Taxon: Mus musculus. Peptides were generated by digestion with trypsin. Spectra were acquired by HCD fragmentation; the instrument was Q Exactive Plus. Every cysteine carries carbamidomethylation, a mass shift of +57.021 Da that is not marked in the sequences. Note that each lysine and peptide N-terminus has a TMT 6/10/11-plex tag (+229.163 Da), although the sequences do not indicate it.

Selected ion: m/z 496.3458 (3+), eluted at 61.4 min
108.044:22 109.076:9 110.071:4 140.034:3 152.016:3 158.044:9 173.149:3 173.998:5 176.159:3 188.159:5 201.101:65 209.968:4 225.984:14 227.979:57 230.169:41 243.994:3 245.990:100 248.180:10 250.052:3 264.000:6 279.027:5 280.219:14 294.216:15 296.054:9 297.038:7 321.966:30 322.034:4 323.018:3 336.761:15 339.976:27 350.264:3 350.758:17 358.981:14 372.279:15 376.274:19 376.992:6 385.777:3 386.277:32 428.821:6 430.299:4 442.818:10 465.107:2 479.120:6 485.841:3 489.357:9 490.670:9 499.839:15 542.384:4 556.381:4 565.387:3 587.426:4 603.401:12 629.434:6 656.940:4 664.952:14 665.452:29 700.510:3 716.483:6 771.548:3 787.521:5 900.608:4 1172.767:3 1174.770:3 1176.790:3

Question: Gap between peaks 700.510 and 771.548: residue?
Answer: Gap: 71.038 | Match: alanine (A) | Residue mass: 71.037

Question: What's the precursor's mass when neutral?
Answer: The neutral mass is 1486.016 Da, from (m/z − 1.00728) × 3.

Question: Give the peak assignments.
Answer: y1 +K = 376.274; y2 +L = 489.357; y3 +N = 603.401; y4 +L = 716.483; y5 +A = 787.521; y6 +L = 900.608; b1 +K = 587.426; b1(2+) = 294.216; b2 +L = 700.510; b2(2+) = 350.758; b3 +A = 771.548; b3(2+) = 386.277; b4(2+) +L = 442.818; b5(2+) +N = 499.839; b6(2+) +L = 556.381; parent-NH3(3+) = 490.670; cleaved tag = 230.169

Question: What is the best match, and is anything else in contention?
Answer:
#1 KLALNLK	0.99

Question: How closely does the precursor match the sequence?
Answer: The computed m/z is 496.3478; the error is therefore -4.0 ppm.

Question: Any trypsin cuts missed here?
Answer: 1 (after K1).